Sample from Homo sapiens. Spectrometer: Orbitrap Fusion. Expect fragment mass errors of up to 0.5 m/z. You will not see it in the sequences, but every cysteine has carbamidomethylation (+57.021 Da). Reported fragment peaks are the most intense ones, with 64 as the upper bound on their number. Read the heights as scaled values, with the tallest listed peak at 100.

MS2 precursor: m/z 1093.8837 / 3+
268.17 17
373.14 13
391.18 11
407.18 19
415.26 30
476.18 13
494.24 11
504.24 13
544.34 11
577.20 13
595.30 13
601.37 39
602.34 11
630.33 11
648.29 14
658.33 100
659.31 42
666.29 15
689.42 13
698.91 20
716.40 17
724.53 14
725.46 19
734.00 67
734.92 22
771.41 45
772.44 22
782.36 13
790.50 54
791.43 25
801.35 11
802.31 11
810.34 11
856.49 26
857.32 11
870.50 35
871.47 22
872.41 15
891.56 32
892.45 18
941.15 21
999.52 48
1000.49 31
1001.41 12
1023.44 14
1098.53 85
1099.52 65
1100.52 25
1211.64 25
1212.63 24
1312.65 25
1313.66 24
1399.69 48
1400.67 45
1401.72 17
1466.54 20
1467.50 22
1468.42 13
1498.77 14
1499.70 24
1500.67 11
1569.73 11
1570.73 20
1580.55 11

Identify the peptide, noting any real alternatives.
#1 MFQSTAGSGGVQEDALMAVSTLVEVLGGEFLK[Label:13C(6)15N(2)] (0.99)

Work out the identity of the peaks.
y2 268.17; y3 415.26; y4 544.34; y5 601.37; y6 658.33; y7 771.41; y8 870.50; y9 999.52; y10 1098.53; y11 1211.64; y12 1312.65; y13 1399.69; y14 1498.77; y15 1569.73; b3 407.18; b4 494.24; b5 595.30; b6 666.29; b8 810.34; b11 1023.44; b15 1466.54; b15(2+) 734.00; b16(2+) 790.50; b18(2+) 891.56; b19(2+) 941.15; b4-18 476.18; b5-18 577.20; b6-18 648.29; a8 782.36; y5 iso1 602.34; y6 iso1 659.31; y7 iso1 772.44; y8 iso1 871.47; y10 iso1 1099.52; y11 iso1 1212.63; y12 iso1 1313.66; y13 iso1 1400.67; b15 iso1 1467.50